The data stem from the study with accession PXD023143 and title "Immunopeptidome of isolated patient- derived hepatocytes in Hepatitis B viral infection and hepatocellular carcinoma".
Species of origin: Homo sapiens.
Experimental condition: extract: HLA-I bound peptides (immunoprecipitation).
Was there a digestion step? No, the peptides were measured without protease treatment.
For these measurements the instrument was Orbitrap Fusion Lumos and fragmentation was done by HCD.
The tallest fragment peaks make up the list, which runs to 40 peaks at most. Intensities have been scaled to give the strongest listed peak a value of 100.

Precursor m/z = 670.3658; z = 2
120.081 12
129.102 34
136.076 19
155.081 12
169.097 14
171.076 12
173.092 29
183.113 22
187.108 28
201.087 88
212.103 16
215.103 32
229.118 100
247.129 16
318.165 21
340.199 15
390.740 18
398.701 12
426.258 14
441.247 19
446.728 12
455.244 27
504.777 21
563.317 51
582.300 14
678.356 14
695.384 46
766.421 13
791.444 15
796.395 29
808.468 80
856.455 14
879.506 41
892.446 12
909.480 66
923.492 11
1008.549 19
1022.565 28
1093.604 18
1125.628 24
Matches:
  VDPNKQNLIAEV, 0.90
Modified residues: none | Formula: C58H98N16O20 | Precursor mass error: +2.0 ppm | Protein: Carbamoyl-phosphate synthase [ammonia], mitochondrial (CPS1, P31327) | Location: 193-204 | Measured neutral mass: 1338.717 Da | Order not fixed by the main ion series: V1-D2, P3-N7, E11-V12
Identified fragments: y2 247.129 | y3 318.165 | y10 1125.628 | y10++ 563.317 | b2 215.103 | b7 796.395 | b7++ 398.701 | b8 909.480 | b8++ 455.244 | b9 1022.565 | b10 1093.604 | y2-H2O 229.118 | b8-NH3 892.446 | b8-NH3++ 446.728 | a2 187.108 | int AE-CO 173.092 | int AE 201.087 | int PN 212.103 | int PNK 340.199 | int PNKQN 582.300 | int PNKQNL 695.384